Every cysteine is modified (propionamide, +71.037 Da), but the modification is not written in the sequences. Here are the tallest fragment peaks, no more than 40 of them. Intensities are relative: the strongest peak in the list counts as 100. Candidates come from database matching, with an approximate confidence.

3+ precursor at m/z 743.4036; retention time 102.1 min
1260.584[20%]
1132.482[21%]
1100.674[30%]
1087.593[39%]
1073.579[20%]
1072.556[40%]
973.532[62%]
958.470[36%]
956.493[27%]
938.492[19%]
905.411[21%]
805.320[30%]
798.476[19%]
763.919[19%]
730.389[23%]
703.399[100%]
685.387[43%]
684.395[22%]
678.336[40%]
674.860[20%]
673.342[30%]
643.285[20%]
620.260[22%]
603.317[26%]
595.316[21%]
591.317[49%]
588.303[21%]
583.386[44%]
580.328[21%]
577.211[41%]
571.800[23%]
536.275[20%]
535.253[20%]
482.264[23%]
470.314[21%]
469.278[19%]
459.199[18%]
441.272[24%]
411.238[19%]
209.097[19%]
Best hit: EGISINCGLLALGNVISALGDK 60%; else something unlisted 40%
Precursor neutral mass: 2227.189 Da
Annotated peaks: 459.199 is internal-INCG, 482.264 is b5-H2O, 685.387 is y7-H2O, 703.399 is y7, 956.493 is y10-NH3, 958.470 is b9, 973.532 is y10

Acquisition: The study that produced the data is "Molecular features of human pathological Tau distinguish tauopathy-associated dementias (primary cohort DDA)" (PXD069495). The sample is from Homo sapiens. Recorded for this sample: material: cerebral cortex; clinical group: chronic traumatic encephalopathy; extract: sarkosyl-insoluble fraction. Proteolysis was carried out with trypsin. The measurements were made on timsTOF Pro.